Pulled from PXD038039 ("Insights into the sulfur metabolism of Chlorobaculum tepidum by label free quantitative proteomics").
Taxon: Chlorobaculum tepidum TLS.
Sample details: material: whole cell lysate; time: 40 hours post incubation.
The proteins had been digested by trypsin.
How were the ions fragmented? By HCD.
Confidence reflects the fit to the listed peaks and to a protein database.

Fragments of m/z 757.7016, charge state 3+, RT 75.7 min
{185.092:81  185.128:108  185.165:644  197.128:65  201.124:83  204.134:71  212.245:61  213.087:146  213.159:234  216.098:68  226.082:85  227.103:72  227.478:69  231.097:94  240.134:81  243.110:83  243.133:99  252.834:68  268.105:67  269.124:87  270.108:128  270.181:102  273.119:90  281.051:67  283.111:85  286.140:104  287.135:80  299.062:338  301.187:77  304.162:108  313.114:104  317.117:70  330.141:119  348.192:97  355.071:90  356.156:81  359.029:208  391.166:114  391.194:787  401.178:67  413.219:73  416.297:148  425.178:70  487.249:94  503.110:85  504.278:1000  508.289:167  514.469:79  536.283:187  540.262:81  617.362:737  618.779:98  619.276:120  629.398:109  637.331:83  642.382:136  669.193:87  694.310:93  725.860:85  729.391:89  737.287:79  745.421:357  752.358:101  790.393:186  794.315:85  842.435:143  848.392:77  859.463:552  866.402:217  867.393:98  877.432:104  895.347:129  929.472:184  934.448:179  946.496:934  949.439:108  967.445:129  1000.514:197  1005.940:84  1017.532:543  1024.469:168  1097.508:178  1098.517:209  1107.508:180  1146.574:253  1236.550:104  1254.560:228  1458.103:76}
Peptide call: VIEGHTDNTGTEASNQILSER 0.99
Modifications: none
Error: +2.4 ppm
Matched intensity: 66%
Bond coverage: 16 of 20
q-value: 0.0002
Source protein: OmpA family protein (CT1353, Q8KCR0)
Protein positions: 145-165
Precursor neutral mass: 2270.083 Da
Peptide ends: one end was not made by the enzyme
Stretches of unproven order: V1-I2, E3-H5, E20-R21
Annotated peaks: y2 = 304.162, y3 = 391.194, y4 = 504.278, y5 = 617.362, y6 = 745.421, y7 = 859.463, y8 = 946.496, y9 = 1017.532, y10 = 1146.574, b2 = 213.159, b5 = 536.283, b6 = 637.331, b7 = 752.358, b8 = 866.402, b9 = 967.445, b10 = 1024.469, b12 = 1254.560, y2-NH3 = 287.135, y4-NH3 = 487.249, y7-NH3 = 842.435, y8-NH3 = 929.472, y9-NH3 = 1000.514, b8-H2O = 848.392, b9-H2O = 949.439, b11-H2O = 1107.508, b12-H2O = 1236.550, b12-H2O^2 = 618.779, b12-NH3^2 = 619.276, a2 = 185.165, a5 = 508.289, int LS = 201.124, int TE-H2O = 213.087, int NT = 216.098, int TE = 231.097, int NQ = 243.110, int IE = 243.133, int NTG = 273.119, int SNQ = 330.141, int ASNQ = 401.178, int EGHT = 425.178